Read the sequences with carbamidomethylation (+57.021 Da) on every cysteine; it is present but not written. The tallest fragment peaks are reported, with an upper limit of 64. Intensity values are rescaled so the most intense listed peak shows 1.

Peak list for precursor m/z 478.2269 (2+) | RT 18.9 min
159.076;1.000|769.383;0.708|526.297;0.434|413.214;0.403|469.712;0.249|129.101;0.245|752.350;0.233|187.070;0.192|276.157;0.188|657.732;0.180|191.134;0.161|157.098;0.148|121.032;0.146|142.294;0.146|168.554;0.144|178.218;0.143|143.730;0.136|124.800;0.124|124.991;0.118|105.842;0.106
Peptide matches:
#1 DANEIHEK 99%
Elemental formula: C39H62N12O16
Precursor mass error: -1.5 ppm
Intensity explained: 70%
Bond coverage: 4 of 7
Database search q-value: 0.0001
Species: Homo sapiens
Peak annotations:
159.076;1.000 (a2)|769.383;0.708 (y6)|526.297;0.434 (y4)|413.214;0.403 (y3)|469.712;0.249 (prec-NH3^2)|129.101;0.245 (y1-H2O)|752.350;0.233 (y6-NH3)|187.070;0.192 (b2)|276.157;0.188 (y2)|657.732;0.180 (unassigned)|191.134;0.161 (unassigned)|157.098;0.148 (unassigned)|121.032;0.146 (unassigned)|142.294;0.146 (unassigned)|168.554;0.144 (unassigned)|178.218;0.143 (unassigned)|143.730;0.136 (unassigned)|124.800;0.124 (unassigned)|124.991;0.118 (unassigned)|105.842;0.106 (unassigned)

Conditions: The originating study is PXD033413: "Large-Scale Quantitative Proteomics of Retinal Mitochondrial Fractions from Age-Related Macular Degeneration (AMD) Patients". Organism of origin: Homo sapiens. Recorded for this sample: material: retinal pigment epithelium, organelle-enriched fraction; clinical group: early AMD (Minnesota Grading System stage 2). Digestion of the proteins employed trypsin. The instrument in this experiment was Orbitrap Fusion Lumos.